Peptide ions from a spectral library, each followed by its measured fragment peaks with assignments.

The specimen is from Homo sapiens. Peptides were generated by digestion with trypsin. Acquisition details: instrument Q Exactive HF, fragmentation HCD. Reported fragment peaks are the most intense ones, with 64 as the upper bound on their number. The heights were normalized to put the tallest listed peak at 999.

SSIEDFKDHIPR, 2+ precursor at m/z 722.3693
1172.559 = 215 "b10",
1156.576 = 607 "y9",
1144.557 = 130,
1098.692 = 243,
1059.473 = 163 "b9",
1027.531 = 610 "y8",
991.592 = 124,
985.609 = 402,
922.415 = 263 "b8",
912.506 = 544 "y7",
832.387 = 124,
830.473 = 259,
765.439 = 394 "y6",
729.432 = 161,
713.358 = 271 "prec-H2O++",
678.850 = 164 "y11++",
658.393 = 129,
647.372 = 115,
637.342 = 517 "y5",
635.335 = 358 "y10++",
578.792 = 278 "y9++",
569.786 = 146 "y9-H2O++",
549.852 = 249,
534.295 = 116,
532.228 = 155 "b5",
522.317 = 972 "y4",
514.279 = 181,
493.308 = 337,
474.269 = 127,
456.758 = 285 "y7++",
385.258 = 213 "y3",
358.163 = 130 "int(IED)",
339.241 = 132,
272.172 = 999 "y2",
270.146 = 410 "b3-H2O",
255.146 = 173 "y2-NH3",
243.134 = 189 "int(IE)",
232.129 = 214,
229.118 = 126,
228.135 = 187,
227.175 = 117,
223.109 = 122,
215.139 = 266 "int(IE-CO)",
215.103 = 152,
211.144 = 296 "int(IP)",
201.123 = 213 "int(SI)",
199.180 = 161,
197.129 = 120,
187.144 = 655,
185.165 = 128,
183.149 = 228 "int(IP-CO)",
175.119 = 375 "y1",
175.071 = 148 "b2",
173.129 = 181 "int(SI-CO)",
166.086 = 157,
159.091 = 127,
147.113 = 156,
143.118 = 123,
136.076 = 457,
129.102 = 520,
120.081 = 939 "immonium F",
110.072 = 261 "immonium H",
102.055 = 198 "immonium E",
101.071 = 229
Confidence: 99%